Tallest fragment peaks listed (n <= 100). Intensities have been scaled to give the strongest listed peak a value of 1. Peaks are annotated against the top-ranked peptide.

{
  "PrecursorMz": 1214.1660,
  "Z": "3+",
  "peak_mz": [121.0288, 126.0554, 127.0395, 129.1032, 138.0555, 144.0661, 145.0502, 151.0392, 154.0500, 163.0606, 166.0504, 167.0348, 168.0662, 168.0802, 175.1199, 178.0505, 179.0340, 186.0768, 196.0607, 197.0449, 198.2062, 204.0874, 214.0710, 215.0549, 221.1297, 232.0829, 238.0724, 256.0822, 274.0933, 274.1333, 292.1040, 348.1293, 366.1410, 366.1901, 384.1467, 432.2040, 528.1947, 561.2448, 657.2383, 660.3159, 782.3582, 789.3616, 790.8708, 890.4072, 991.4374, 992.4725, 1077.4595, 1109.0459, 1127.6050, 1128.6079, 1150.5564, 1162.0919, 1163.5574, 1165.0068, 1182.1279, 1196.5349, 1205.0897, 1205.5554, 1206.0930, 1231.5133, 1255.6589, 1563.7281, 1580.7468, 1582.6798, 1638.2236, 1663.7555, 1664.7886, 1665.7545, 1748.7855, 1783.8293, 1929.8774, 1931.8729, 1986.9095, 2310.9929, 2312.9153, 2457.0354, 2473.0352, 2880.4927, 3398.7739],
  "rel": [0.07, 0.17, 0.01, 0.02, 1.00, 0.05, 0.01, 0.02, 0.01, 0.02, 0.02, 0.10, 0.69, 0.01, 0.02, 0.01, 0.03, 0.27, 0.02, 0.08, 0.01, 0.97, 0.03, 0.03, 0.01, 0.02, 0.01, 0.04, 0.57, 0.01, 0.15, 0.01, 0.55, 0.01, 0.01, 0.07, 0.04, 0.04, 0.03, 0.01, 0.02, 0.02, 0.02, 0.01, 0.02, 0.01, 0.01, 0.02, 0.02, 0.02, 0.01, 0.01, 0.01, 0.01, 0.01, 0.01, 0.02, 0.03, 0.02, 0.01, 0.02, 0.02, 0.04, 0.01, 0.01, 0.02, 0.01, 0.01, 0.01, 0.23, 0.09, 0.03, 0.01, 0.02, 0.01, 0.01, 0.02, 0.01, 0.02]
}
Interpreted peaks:
175.1199  y1
168.0802  y2(2+)
432.2040  y3
561.2448  y4
660.3159  y5
789.3616  y6
890.4072  y7
221.1297  a2
138.0555  HexNAc fragment
144.0661  HexNAc fragment
168.0662  HexNAc-2H2O
186.0768  HexNAc-H2O
204.0874  HexNAc
274.0933  NeuAc-H2O
292.1040  NeuAc
366.1410  HexHexNAc
528.1947  Hex2HexNAc
657.2383  HexHexNAcNeuAc
790.8708  Y0(2+)
1580.7468  Y0
1783.8293  Y1
1929.8774  Y1+Fuc
1986.9095  Y2
2310.9929  Y4
2473.0352  Y5
Best match: TFNLN(HexNAc4Hex5Fuc1NeuAc1)TTEVEPC(cam)R
Chance of being right: 90%
Formula: C145H234N24O81S | Calculated monoisotopic mass: 3639.4650 Da | Intensity explained: 80%

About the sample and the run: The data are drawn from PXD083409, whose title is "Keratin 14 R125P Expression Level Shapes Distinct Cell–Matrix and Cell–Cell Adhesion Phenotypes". Sample: Homo sapiens. Conditions of this sample: material: integrin adhesion complexes from keratinocytes; time: 72 h culture; extract: DTBP-crosslinked integrin adhesion complex isolation, in-gel trypsin digestion. The peptides result from digestion with trypsin. The spectra were recorded on Q Exactive HF.